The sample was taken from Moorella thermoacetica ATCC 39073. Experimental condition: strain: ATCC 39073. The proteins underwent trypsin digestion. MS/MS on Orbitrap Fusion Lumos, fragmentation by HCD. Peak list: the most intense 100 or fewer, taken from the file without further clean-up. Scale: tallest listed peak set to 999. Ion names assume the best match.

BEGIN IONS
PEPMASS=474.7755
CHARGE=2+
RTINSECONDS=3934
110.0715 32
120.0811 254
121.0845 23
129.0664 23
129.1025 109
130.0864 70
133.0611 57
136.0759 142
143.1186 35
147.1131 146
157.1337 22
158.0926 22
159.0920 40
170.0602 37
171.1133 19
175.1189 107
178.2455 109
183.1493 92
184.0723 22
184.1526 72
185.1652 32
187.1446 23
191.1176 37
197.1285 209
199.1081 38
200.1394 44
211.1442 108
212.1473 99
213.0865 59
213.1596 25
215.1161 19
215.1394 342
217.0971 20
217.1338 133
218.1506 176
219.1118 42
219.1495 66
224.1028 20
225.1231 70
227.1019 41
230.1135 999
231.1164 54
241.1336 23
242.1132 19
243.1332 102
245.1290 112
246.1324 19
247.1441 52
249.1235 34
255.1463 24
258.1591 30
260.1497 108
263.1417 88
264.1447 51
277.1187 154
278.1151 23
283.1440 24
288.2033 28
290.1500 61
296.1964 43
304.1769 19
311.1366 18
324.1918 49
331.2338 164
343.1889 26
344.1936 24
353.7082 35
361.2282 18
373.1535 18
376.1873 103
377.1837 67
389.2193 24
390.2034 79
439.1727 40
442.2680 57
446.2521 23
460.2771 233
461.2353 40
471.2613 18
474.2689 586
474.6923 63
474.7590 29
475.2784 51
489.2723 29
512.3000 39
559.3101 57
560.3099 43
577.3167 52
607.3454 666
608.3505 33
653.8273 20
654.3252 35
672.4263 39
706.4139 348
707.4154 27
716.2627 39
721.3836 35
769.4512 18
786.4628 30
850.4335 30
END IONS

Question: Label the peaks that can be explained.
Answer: 147.1131 [y1 +K], 218.1506 [y2 +A], 331.2338 [y3 +I], 460.2771 [y4 +E], 607.3454 [y5 +F], 304.1769 [y5^2+], 706.4139 [y6 +V], 353.7082 [y6^2+], 243.1332 [b2 +EL], 489.2723 [b4 +VF], 129.1025 [y1-H2O], 130.0864 [y1-NH3], 200.1394 [y2-H2O], 442.2680 [y4-H2O], 225.1231 [b2-H2O], 324.1918 [b3-H2O], 471.2613 [b4-H2O], 215.1394 [a2], 376.1873 [int VFE], 390.2034 [int FEI], 120.0811 [imm. F], 121.0845 [imm. F isotope], 608.3505 [y5 isotope], 707.4154 [y6 isotope]

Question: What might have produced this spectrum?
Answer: ELVFEIAK - 99%

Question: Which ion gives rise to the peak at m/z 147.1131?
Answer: Ion y1 is the peak at m/z 147.1131: the last residue (K), charge 1+.